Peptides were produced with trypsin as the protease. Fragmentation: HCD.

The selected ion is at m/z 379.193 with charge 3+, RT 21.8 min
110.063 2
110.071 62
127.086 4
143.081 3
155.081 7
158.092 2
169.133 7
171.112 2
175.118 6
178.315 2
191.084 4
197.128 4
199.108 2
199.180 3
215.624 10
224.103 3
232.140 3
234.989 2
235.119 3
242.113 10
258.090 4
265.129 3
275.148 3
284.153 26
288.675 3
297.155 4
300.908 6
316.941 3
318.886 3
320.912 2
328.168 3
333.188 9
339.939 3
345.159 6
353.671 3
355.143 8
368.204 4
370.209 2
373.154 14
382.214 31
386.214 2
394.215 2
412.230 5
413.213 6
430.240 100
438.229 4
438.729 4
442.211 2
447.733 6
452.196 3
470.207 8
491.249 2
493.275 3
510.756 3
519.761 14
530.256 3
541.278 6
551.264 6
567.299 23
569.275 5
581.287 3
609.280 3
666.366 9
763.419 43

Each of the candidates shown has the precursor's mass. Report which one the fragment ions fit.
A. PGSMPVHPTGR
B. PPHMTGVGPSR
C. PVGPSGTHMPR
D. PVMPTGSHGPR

PGSMPVHPTGR, listed as A.

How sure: 0.99
Fragment matches: 175.118: y1; 232.140: y2; 333.188: y3; 430.240: y4; 215.624: y4(2+); 567.299: y5; 284.153: y5(2+); 666.366: y6; 763.419: y7; 382.214: y7(2+); 447.733: y8(2+); 491.249: y9(2+); 519.761: y10(2+); 155.081: b2; 242.113: b3; 373.154: b4; 470.207: b5; 569.275: b6; 353.671: b7(2+); 158.092: y1-17; 412.230: y4-18; 413.213: y4-17; 275.148: y5-18(2+); 438.729: y8-18(2+); 510.756: y10-18(2+); 224.103: b3-18; 355.143: b4-18; 452.196: b5-18; 551.264: b6-18; 127.086: a2; 345.159: a4; 442.211: a5; 541.278: a6; 169.133: internal PV-28; 171.112: internal PT-28; 197.128: internal PV; 199.108: internal PT; 235.119: internal HP; 328.168: internal MPV; 110.071: H immonium